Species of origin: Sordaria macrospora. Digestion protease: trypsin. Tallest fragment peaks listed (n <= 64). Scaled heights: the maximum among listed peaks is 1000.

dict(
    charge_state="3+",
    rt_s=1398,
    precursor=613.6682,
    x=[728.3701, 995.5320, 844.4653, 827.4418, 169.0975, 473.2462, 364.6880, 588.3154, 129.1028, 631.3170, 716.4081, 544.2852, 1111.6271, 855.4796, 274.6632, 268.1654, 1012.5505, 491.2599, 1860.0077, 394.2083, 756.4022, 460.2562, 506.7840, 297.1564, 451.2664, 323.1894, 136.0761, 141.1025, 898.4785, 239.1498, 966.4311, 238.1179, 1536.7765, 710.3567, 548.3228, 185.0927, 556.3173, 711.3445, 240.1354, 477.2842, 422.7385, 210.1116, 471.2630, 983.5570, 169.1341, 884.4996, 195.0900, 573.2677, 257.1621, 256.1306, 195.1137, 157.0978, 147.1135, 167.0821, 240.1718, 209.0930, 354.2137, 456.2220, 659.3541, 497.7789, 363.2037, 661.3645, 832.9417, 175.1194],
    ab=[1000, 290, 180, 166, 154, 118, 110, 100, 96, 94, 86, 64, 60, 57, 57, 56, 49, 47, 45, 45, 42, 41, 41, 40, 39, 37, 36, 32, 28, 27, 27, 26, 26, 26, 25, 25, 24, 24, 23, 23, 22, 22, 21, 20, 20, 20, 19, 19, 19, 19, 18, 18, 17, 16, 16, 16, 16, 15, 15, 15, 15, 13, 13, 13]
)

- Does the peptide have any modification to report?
  No modifications to list.

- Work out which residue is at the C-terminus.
  Arginine (R)

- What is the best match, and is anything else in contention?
  KQPPPPAQPAVPSAPSGGR
ID confidence: almost certain, 99%

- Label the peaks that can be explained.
  157.10,int. PS-CO
167.08,int. PS-H2O
169.10,b3-NH3++
175.12,y1
185.09,int. PS
195.11,int. PP
238.12,int. PSA-H2O
239.15,b2-H2O
240.14,b2-NH3
256.13,int. PSA
257.16,b2
268.17,int. PAV
274.66,b5++
297.16,int. PAQ
323.19,b6++
354.21,b3
363.20,int. PPPA
364.69,y8++
394.21,int. PPAQ
422.74,b8++
451.27,b4
456.22,y5-NH3
460.26,int. PPPPA
471.26,b9++
473.25,y5
491.26,int. PPPAQ
497.78,b10-H2O++
506.78,b10++
544.29,y6
548.32,b5
556.32,b11++
588.32,int. PPPPAQ
631.32,y7
710.36,y8-H2O
711.34,y8-NH3
716.41,b7
728.37,y8
827.44,y9
832.94,b18++
844.47,b8
898.48,y10
995.53,y11
1012.55,b10
1111.63,b11

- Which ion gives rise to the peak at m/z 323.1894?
  What appears at m/z 323.1894 is b6++, namely the first 6 residues (KQPPPP), charge 2+.